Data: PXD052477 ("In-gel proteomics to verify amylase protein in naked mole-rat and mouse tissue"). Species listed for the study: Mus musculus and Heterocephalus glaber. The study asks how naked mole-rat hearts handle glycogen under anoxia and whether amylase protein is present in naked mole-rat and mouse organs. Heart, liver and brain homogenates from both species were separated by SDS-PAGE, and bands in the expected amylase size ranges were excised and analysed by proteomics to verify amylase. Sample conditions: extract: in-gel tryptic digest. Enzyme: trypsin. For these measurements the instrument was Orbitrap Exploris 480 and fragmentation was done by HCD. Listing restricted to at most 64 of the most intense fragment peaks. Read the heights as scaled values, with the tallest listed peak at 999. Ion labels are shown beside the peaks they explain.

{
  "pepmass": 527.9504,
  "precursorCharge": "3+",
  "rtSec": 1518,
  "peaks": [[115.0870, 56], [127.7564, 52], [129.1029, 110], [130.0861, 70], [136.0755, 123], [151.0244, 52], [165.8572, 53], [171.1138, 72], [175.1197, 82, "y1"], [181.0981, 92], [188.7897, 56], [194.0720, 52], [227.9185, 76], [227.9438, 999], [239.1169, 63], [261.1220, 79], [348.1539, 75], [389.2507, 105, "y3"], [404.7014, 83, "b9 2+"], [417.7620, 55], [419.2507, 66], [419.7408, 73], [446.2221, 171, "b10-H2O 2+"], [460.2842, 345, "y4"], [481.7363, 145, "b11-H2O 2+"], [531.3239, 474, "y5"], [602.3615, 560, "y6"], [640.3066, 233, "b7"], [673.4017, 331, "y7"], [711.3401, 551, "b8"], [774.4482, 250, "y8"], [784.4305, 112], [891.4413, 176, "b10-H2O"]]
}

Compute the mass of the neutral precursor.
Computed: 1580.829 Da. Method: (m/z − 1.00728) × 3.

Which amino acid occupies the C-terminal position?
Arginine, written R.

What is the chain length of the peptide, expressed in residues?
Residue count: 17.

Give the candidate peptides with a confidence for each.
{"TTTHAGAAPTAAAALTR": "99%"}

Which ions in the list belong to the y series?
y1, y3, y4, y5, y6, y7 and y8.

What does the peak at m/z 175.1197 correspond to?
The ion y1 gives the peak at m/z 175.1197; it corresponds to the last residue (R), charge 1+.

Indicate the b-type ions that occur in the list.
b7, b8 and b9.

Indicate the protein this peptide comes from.
Microtubule-associated protein (Map4, A0AAX6NR43, Heterocephalus glaber), residues 1951 to 1967 (other genes whose proteins hold it: 1).